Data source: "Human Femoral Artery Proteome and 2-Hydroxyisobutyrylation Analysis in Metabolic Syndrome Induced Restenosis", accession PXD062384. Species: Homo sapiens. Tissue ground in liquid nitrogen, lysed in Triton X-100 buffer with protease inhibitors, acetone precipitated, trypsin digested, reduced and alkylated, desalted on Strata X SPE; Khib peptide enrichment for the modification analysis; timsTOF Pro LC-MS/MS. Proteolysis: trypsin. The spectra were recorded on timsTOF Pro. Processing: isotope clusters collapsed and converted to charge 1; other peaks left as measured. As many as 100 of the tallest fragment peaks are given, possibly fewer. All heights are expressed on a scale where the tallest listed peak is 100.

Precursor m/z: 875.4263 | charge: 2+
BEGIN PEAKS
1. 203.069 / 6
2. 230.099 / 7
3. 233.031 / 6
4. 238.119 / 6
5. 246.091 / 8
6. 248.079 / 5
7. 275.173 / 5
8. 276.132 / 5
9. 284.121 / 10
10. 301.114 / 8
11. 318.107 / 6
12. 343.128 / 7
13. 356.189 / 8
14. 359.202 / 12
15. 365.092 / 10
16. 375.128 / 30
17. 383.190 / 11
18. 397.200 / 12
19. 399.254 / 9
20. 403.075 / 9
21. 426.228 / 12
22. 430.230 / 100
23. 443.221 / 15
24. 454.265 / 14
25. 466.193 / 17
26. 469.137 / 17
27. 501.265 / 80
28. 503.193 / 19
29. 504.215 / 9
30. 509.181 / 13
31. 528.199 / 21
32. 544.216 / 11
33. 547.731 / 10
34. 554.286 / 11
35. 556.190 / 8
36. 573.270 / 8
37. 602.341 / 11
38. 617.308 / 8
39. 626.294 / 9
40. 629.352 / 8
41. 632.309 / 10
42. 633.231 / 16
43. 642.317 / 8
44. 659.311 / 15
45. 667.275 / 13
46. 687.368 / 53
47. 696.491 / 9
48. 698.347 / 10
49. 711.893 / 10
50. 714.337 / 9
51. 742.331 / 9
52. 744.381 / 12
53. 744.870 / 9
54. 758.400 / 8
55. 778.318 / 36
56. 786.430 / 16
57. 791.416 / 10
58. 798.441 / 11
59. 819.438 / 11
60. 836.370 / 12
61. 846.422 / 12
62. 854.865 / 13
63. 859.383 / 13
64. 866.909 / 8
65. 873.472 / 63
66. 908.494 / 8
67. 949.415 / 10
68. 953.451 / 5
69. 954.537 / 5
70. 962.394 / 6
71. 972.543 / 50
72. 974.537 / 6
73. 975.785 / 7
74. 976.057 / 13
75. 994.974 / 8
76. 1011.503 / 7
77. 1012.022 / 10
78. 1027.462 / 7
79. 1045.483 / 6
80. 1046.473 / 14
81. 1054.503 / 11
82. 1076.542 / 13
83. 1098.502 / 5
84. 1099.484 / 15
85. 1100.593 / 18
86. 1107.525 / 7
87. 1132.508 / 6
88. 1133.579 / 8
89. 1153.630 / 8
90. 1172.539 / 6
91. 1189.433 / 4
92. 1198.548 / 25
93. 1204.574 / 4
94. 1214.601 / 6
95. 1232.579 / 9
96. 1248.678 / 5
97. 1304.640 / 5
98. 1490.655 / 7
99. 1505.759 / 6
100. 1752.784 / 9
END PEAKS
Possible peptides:
- NMEQFQVSVSVAPN(deam)AK (prob. 80%)
Fragment assignments: 246.09 (b2), 276.13 (internal QF), 375.13 (b3), 383.19 (internal VAPN(deam)), 430.23 (y4), 501.27 (y5), 503.19 (b4), 633.23 (b5-NH3), 687.37 (y7), 744.38 (y14-NH3^2), 778.32 (b6), 786.43 (y8), 859.38 (b7-H2O), 866.91 (precursor-NH3^2), 873.47 (y9), 954.54 (y10-H2O), 972.54 (y10), 1045.48 (b9-H2O), 1046.47 (b9-NH3), 1100.59 (y11), 1132.51 (b10-H2O)